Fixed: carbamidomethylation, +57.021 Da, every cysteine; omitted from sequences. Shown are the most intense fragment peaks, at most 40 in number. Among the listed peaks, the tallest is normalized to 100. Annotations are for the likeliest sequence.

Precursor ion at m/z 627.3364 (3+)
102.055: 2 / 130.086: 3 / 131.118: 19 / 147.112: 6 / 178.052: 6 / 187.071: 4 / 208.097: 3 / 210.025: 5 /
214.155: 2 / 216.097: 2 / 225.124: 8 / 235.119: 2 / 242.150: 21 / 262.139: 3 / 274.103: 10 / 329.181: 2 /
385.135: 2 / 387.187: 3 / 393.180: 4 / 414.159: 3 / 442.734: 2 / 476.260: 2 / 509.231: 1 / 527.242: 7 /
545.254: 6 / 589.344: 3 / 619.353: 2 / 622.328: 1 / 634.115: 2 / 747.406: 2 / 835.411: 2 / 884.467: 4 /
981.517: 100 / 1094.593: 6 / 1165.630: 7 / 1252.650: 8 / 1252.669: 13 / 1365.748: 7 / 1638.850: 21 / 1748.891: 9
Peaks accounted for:
ion	m/z
immonium E	102.055
y1-NH3	130.086
y1	147.112
internal GE	187.071
a2	214.155
internal QS	216.097
b2-NH3	225.124
internal PH	235.119
b2	242.150
y2	262.139
internal SGE	274.103
b3	329.181
internal SGEL	387.187
y3	393.180
y7 2+	442.734
internal IPHQ	476.260
internal PHQLI	589.344
y5	619.353
b12-H2O 2+	622.328
y6	747.406
y7	884.467
y8	981.517
y9	1094.593
y10	1165.630
y11	1252.669
y12	1365.748
y15	1638.850
y16-H2O	1748.891
Putative peptide: IQSGELSAIPHQLIMDK (prob. 99%)
Formula: C82H138N22O26S
Matched intensity: 79%
Bond coverage: 13 of 16
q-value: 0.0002
Organism: Escherichia coli
Measured neutral mass: 1878.987 Da
Stretches of unproven order: I1-Q2, G4-E5

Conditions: Species sampled: Escherichia coli. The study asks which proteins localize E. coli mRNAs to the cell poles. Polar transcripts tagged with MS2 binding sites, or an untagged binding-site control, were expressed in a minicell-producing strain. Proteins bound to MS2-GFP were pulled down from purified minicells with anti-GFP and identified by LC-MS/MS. Sample conditions: strain: chi1488 (minicell-producing); material: minicells (cell poles); extract: anti-GFP pull-down of MS2-GFP-bound RNA, on-bead tryptic digest. The digest was prepared with trypsin. Run on Q Exactive Plus. The software merged each recognised isotope cluster into one peak at charge 1.